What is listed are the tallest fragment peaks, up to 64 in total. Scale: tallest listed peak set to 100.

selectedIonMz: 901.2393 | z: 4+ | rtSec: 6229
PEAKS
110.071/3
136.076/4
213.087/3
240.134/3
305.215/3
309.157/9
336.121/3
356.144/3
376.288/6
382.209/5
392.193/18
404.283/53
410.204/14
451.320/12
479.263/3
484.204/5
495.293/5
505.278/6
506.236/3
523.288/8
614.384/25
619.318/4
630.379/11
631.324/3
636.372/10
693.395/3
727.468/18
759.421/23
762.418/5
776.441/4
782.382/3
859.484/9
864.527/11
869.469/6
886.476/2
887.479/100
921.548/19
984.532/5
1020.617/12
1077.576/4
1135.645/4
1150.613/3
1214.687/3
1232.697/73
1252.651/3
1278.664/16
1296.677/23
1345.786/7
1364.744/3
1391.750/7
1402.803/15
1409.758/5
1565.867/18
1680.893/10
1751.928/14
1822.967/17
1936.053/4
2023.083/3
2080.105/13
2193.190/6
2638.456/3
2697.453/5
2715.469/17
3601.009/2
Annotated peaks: 451.320: y1 +K[TMTpro] | 614.384: y2 +Y | 727.468: y3 +L | 864.527: y4 +H | 921.548: y5 +G | 1020.617: y6 +V | 1135.645: y7 +D | 1232.697: y8 +P | 1345.786: y9 +L | 1402.803: y10 +G | 1565.867: y11 +Y | 1680.893: y12 +D | 1751.928: y13 +A | 1822.967: y14 +A | 1936.053: y15 +L | 2023.083: y16 +S | 2080.105: y17 +G | 2193.190: y18 +I | 2715.469: y23 | 404.283: b1 +[TMTpro]-V | 630.379: b3 +PE | 759.421: b4 +E | 887.479: b5 +Q | 984.532: b6 +P | 1296.677: b9 +PNT | 1409.758: b10 +L | 1214.687: y8-H2O | 693.395: y10-NH3^2 | 2697.453: y23-H2O | 869.469: b5-H2O | 1278.664: b9-H2O | 1391.750: b10-H2O | 376.288: a1 | 859.484: a5 | 213.087: int. PD | 309.157: int. PPN | 336.121: int. DYG | 356.144: int. PEE | 410.204: int. PPNT | 484.204: int. PEEQ | 506.236: int. PDVGH | 523.288: int. PPNTL | 619.318: int. PDVGHL | 636.372: int. PPNTLI | 110.071: immonium H | 136.076: immonium Y | 305.215: tag ion
Rank 1: [TMTpro]-VPEEQPPNTLIGSLAADYGLPDVGHLYK[TMTpro]
Estimated probability: 99%
Mods: a TMTpro tag on the N-terminus and a TMTpro tag on K28 | Chemical formula: C152[13C]14H259N35[15N]4O49 | Calculated monoisotopic mass: 3600.9325 Da | Precursor mass error: -1.2 ppm | Share of listed intensity explained: 90% | Cleavages seen: 24 of 27 | Order not fixed by the main ion series: P2-E3, P7-T9

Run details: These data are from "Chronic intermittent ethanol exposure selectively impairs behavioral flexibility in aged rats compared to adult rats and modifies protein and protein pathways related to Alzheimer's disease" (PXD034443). Derived from Rattus norvegicus. Sample conditions: material: hippocampus; time: young adult (8 weeks old at start); tmt mix: ethanol gavage and water gavage rats; fraction: 3. The protein sample was treated with trypsin for digestion. Acquisition instrument: Q Exactive HF.